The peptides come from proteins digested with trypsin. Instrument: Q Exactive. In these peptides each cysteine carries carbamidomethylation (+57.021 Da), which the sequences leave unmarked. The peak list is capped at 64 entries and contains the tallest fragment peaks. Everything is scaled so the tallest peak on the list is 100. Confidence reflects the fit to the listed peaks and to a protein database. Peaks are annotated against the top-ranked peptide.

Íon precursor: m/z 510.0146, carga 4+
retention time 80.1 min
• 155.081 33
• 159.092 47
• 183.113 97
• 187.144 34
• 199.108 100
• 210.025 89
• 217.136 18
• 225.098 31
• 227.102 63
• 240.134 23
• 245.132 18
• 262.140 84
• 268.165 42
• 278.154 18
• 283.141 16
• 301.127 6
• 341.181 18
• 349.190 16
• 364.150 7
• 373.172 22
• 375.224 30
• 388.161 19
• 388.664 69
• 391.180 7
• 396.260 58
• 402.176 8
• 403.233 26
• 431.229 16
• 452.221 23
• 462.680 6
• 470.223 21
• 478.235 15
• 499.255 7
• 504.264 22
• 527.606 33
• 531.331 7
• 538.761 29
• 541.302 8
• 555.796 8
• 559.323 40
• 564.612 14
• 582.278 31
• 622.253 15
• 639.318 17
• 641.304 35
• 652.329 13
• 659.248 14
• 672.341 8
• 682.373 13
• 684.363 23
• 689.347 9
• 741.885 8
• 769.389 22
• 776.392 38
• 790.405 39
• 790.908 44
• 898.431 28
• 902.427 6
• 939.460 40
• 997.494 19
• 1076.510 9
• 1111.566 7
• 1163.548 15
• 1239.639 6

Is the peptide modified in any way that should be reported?
No.

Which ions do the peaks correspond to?
159.092: imm(W)
262.140: y2
268.165: internal PGL
375.224: y3
388.161: internal SHY
396.260: b4
402.176: internal SQW
431.229: internal PGLY
531.331: a5
538.761: y8^2
559.323: b5
582.278: y9^2
672.341: y5-NH3
689.347: y11^2
776.392: y6
939.460: y7
1076.510: y8
1163.548: y9

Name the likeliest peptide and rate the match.
KPGLYTTISHYSQWIDK (0.99)

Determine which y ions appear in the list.
y2, y3, y6, y7, y8, y9 and y11.

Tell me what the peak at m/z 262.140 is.
The ion observed at m/z 262.140 is y2. It represents the last 2 residues (DK), charge 1+.

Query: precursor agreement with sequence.
The calculated m/z comes out at 510.0165, for an error of -3.6 ppm.